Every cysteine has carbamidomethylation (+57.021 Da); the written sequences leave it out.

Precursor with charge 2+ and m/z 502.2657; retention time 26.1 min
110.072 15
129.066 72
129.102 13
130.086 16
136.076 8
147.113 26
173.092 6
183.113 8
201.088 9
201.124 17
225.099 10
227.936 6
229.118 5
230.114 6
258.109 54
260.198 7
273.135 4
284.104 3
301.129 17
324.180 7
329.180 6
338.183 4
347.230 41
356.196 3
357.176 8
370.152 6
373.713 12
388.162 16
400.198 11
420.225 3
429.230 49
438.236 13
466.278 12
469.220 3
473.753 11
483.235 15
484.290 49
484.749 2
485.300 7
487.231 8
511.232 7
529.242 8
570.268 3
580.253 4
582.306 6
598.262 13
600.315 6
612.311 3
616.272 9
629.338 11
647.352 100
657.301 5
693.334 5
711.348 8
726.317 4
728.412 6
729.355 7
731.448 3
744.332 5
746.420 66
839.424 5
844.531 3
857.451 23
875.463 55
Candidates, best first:
1. GAEVYHSLK [0.99]
Modifications: none | Theoretical neutral mass: 1002.5134 Da | Matched intensity: 87% | Bonds covered: 8 of 8 | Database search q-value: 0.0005 | Protein match: phosphopyruvate hydratase (Eno1, G5C546) | Organism: Heterocephalus glaber | Precursor neutral mass: 1002.517 Da | Peptide ends: one end was not made by the enzyme
Peak identities:
110.072 15 immonium H
129.066 72 b2+
129.102 13 y1-H2O+
130.086 16 y1-NH3+
136.076 8 immonium Y
147.113 26 y1+
173.092 6 int AE-CO
183.113 8 int SL-H2O
201.088 9 int AE
201.124 17 int SL
225.099 10 int HS
227.936 6 unknown
229.118 5 int EV
230.114 6 a3+
258.109 54 b3+
260.198 7 y2+
273.135 4 int YH-CO
284.104 3 unknown
301.129 17 int YH
324.180 7 y5++
329.180 6 a4+
338.183 4 int HSL
347.230 41 y3+
356.196 3 unknown
357.176 8 b4+
370.152 6 int YHS-H2O
373.713 12 y6++
388.162 16 int YHS
400.198 11 int VYH
420.225 3 unknown
429.230 49 y7-H2O++
438.236 13 y7++
466.278 12 y4-H2O+
469.220 3 unknown
473.753 11 y8++
483.235 15 unknown
484.290 49 y4+
484.749 2 unknown
485.300 7 unknown
487.231 8 int VYHS
511.232 7 unknown
529.242 8 int EVYH
570.268 3 unknown
580.253 4 unknown
582.306 6 unknown
598.262 13 unknown
600.315 6 unknown
612.311 3 unknown
616.272 9 unknown
629.338 11 y5-H2O+
647.352 100 y5+
657.301 5 b6+
693.334 5 unknown
711.348 8 unknown
726.317 4 b7-H2O+
728.412 6 y6-H2O+
729.355 7 unknown
731.448 3 unknown
744.332 5 b7+
746.420 66 y6+
839.424 5 unknown
844.531 3 unknown
857.451 23 y7-H2O+
875.463 55 y7+

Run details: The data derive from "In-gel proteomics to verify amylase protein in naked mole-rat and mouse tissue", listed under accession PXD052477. The study's record names Mus musculus and Heterocephalus glaber. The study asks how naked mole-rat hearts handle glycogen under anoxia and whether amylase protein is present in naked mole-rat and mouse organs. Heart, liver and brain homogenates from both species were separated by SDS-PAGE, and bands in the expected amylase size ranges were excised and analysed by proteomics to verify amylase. Sample conditions: extract: in-gel tryptic digest. Peptides were produced with trypsin as the protease. Instrument and fragmentation method: Orbitrap Exploris 480, HCD.